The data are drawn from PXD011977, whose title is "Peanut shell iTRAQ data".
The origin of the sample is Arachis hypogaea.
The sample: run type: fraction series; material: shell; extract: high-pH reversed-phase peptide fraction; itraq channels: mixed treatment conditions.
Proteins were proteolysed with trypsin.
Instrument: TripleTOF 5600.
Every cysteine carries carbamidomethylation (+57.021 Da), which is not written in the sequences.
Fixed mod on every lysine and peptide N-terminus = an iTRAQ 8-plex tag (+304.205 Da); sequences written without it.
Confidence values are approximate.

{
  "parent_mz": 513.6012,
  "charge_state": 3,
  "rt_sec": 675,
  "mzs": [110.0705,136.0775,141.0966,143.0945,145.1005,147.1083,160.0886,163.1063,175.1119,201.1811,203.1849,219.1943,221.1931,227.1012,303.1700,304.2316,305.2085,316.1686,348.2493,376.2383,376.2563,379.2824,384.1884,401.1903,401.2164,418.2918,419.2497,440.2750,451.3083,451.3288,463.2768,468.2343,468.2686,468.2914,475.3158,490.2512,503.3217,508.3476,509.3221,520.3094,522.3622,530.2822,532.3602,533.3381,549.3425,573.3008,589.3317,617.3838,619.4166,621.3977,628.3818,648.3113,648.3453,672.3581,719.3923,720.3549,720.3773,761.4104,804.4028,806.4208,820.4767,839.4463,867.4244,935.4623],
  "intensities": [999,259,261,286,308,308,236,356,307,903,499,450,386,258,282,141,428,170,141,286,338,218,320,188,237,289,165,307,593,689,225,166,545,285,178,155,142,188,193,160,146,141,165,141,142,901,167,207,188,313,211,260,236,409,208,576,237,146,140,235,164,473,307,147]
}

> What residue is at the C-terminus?
R = arginine.

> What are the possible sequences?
{"YHDFVTAPER": 0.99}

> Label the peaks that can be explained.
401.2164 -> y3 | 573.3008 -> y5 | 672.3581 -> y6 | 468.2686 -> b1 | 303.1700 -> b2^2 | 720.3549 -> b3 | 867.4244 -> b4 | 384.1884 -> y3-17 | 440.2750 -> a1 | 110.0705 -> imm H | 136.0775 -> imm Y | 305.2085 -> intact tag

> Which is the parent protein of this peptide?
Uncharacterized protein (Ahy_A09g046565, A0A445BQ62), residues 642 to 651.

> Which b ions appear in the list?
b1, b2, b3 and b4.